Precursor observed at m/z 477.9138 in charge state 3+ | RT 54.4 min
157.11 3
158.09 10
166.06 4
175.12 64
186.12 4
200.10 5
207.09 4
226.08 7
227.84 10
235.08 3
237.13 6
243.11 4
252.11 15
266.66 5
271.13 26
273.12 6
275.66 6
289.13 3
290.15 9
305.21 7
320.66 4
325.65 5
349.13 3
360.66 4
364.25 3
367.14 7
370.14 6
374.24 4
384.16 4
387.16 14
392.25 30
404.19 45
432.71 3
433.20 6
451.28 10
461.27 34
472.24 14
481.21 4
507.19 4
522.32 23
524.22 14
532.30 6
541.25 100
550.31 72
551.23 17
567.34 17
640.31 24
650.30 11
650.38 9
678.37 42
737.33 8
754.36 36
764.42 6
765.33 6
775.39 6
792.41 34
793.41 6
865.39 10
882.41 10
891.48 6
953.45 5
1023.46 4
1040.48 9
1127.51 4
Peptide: [+304.2071]-SSAQNVHNDR
Reliability: 0.99
Mods: a TMTpro tag on the N-terminus; Calculated mass: 1430.7187 Da; Intensity explained: 84%; Backbone bonds with an ion: 9 of 9; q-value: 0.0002; From protein: Katanin p60 ATPase-containing subunit A1 (KATNA1, O75449); Residues: 139-148; Precursor neutral mass: 1430.720 Da; Stretches of unproven order: none
Peak annotations:
157.11: y(1)-H2O
158.09: y(1)-NH3
175.12: y(1)
200.10: internal AQ
237.13: internal VH
243.11: internal QN
252.11: internal HN
271.13: y(4)++
273.12: y(2)-NH3
290.15: y(2)
305.21: intact tag
320.66: y(5)++
364.25: a(1)
367.14: internal HND
387.16: y(3)-NH3
392.25: b(1)
404.19: y(3)
432.71: y(7)-H2O++
433.20: y(7)-NH3++
451.28: a(2)
461.27: b(2)-H2O
472.24: parent-NH3+++
522.32: a(3)
524.22: y(4)-NH3
532.30: b(3)-H2O
541.25: y(4)
550.31: b(3)
640.31: y(5)
650.38: a(4)
678.37: b(4)
737.33: y(6)-NH3
754.36: y(6)
764.42: a(5)
775.39: b(5)-NH3
792.41: b(5)
865.39: y(7)-NH3
882.41: y(7)
891.48: b(6)
953.45: y(8)
1023.46: y(9)-NH3
1040.48: y(9)

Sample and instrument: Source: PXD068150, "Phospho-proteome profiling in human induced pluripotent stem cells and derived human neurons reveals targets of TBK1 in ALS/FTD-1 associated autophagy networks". The sample derives from Homo sapiens. The sample: method: TMTpro 18-plex, Orbitrap HCD MS2. Digestion was done with trypsin. For these spectra the fragmentation method was HCD.